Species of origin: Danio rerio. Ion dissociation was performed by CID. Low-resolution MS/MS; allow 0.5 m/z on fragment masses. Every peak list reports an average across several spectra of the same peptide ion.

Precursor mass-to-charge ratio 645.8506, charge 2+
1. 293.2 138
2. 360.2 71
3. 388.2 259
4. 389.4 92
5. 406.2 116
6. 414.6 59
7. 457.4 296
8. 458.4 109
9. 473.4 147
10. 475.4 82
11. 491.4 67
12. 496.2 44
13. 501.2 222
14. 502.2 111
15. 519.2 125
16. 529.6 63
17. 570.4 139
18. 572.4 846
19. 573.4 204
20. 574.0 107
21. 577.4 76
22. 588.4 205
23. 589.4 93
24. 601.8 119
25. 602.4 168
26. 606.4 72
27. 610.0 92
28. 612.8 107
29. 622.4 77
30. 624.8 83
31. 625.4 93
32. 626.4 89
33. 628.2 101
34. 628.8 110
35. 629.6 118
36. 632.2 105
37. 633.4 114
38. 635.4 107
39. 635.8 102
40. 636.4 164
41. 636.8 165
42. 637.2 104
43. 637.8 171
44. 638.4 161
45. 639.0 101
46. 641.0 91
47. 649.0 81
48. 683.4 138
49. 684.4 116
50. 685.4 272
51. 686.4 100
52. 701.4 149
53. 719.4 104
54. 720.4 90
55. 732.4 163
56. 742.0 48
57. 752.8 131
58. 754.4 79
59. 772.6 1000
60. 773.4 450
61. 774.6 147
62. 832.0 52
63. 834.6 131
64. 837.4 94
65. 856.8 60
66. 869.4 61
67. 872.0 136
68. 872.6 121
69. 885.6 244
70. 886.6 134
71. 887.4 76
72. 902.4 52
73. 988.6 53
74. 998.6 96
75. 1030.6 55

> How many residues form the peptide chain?
It contains 11 residues.

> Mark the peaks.
360.2 [y3 +VNK]; 457.4 [y4 +P]; 572.4 [y5 +D]; 685.4 [y6 +I]; 772.6 [y7 +S]; 885.6 [y8 +I]; 998.6 [y9 +L]; 293.2 [b2 +EY]; 406.2 [b3 +L]; 606.4 [b5 +IS]; 719.4 [b6 +I]; 834.6 [b7 +D]; 1030.6 [b9 +PV]; 754.4 [y7-18]; 388.2 [b3-18]; 588.4 [b5-18]; 491.4 [a4]; 389.4 [b3-18 M+1]; 458.4 [y4 M+1]; 573.4 [y5 M+1]; 589.4 [b5-18 M+1]; 686.4 [y6 M+1]; 773.4 [y7 M+1]; 886.6 [y8 M+1]

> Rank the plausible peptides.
{"EYLISIDPVNK": "99%"}